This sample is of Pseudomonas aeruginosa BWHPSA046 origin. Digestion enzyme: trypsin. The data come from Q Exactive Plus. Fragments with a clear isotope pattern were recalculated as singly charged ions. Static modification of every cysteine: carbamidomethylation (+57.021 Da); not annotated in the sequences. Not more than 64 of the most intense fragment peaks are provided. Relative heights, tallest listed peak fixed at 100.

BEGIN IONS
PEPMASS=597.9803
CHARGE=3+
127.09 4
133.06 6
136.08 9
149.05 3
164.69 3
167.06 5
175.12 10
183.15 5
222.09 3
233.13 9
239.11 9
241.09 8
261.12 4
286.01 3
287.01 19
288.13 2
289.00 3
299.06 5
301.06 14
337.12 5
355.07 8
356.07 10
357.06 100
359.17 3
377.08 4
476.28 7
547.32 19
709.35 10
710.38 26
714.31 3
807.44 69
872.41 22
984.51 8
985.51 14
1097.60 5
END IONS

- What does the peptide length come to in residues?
  Peptide length = 15 residues.

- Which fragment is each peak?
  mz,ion
175.12,y1
476.28,y4
547.32,y5
710.38,y6
807.44,y7
709.35,b6
872.41,b7
233.13,PY-CO internal
239.11,HT internal
261.12,PY internal
136.08,imm Y

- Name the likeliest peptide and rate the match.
  LDEHTLYLPYATSLR [0.99]

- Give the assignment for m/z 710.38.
  That's y6 at m/z 710.38, in other words the last 6 residues (YATSLR), charge 1+.

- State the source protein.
  Glutamate--cysteine ligase (gshA, Q9HTY6), residues 222 to 236.